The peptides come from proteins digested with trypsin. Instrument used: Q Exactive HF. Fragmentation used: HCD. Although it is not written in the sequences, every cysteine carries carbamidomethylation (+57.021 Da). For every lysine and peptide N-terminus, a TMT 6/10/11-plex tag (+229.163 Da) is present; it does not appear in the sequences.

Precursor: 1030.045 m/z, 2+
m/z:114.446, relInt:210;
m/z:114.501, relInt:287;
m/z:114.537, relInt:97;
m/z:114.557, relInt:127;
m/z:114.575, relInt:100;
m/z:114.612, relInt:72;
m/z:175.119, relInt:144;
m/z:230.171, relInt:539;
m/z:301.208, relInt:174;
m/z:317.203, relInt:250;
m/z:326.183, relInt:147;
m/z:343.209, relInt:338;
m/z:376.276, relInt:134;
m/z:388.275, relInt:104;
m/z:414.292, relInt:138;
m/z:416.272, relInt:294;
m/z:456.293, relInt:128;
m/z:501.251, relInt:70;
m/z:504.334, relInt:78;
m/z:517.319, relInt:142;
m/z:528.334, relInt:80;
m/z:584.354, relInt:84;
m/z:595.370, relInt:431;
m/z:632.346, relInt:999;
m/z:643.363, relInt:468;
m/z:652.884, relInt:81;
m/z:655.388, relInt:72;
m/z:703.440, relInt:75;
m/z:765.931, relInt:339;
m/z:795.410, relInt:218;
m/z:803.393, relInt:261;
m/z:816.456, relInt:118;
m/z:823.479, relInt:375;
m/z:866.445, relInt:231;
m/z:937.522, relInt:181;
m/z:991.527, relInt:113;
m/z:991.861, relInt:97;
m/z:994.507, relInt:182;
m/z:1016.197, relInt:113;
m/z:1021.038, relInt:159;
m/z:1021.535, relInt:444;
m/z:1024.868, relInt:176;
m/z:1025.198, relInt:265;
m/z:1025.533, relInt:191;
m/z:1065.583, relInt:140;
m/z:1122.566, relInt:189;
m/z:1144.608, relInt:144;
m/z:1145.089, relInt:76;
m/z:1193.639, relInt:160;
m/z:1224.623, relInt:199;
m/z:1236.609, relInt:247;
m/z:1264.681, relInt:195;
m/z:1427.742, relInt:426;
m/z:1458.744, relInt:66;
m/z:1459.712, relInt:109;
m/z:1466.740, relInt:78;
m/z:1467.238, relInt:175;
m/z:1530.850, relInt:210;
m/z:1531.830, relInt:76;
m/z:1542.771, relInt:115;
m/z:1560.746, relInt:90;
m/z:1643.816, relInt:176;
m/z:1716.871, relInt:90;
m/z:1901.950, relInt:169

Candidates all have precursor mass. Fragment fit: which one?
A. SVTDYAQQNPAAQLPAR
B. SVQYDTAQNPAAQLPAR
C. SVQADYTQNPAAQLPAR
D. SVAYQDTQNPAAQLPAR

Option A: SVTDYAQQNPAAQLPAR.

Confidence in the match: high
Ion assignments:
| m/z | ion |
|---|---|
| 175.119 | y1 |
| 230.171 | whole tag |
| 317.203 | b1 |
| 326.183 | y3-NH3 |
| 343.209 | y3 |
| 388.275 | a2 |
| 416.272 | b2 |
| 456.293 | y4 |
| 517.319 | b3 |
| 584.354 | y5 |
| 632.346 | b4 |
| 655.388 | y6 |
| 795.410 | b5 |
| 823.479 | y8 |
| 866.445 | b6 |
| 937.522 | y9 |
| 994.507 | b7 |
| 1021.038 | p-H2O++ |
| 1021.535 | p-NH3++ |
| 1065.583 | y10 |
| 1122.566 | b8 |
| 1193.639 | y11 |
| 1236.609 | b9 |
| 1264.681 | y12 |
| 1427.742 | y13 |
| 1542.771 | y14 |
| 1643.816 | y15 |
| 1716.871 | b14 |